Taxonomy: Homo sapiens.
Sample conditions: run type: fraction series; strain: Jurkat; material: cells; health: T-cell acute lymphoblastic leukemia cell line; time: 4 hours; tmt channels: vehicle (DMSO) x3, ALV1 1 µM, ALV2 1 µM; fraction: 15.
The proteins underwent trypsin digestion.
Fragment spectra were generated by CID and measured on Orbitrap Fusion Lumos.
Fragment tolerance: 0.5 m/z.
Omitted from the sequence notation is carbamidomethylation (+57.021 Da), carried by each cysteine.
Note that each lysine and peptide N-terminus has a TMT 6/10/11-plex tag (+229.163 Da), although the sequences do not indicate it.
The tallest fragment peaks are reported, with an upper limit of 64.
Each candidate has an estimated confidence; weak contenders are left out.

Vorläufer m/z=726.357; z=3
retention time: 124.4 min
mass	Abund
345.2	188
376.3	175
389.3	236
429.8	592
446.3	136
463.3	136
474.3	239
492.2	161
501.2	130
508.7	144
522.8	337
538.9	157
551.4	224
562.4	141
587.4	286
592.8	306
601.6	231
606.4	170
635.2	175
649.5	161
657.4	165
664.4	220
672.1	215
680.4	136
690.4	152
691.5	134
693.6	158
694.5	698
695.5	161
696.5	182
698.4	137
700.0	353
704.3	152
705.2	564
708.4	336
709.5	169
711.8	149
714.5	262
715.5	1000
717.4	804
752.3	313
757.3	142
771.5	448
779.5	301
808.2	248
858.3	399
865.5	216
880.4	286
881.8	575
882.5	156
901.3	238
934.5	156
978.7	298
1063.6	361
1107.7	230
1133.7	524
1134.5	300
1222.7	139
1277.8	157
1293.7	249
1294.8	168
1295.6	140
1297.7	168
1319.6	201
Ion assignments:
ion	m/z
y5	664.4
y6 +D	779.5
y7 +T	880.4
y9++ +T[-18.0106]L	538.9
y10 +G	1133.7
y11 +W	1319.6
b3 +SHF	601.6
b5 +EQ	858.3
b5++	429.8
b6++ +W	522.8
b7++ +G	551.4
b8++ +T[-18.0106]	592.8
b9 +L	1297.7
b9++	649.5
b10++ +T	700.0
b11++ +D	757.3
y10 isotope	1134.5
Best candidate: SHFEQWGT[-18.0106]LTDCVVMR (90%)
Modifications: dehydration on T8
Formula: C93[13C]4H146N25[15N]O27S2
Monoisotopic mass: 2176.0397 Da
Matched intensity: 29%
Backbone bonds with an ion: 8 of 15
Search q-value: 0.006
Precursor neutral mass: 2176.049 Da
Stretches of unproven order: S1-F3, E4-Q5, C12-R16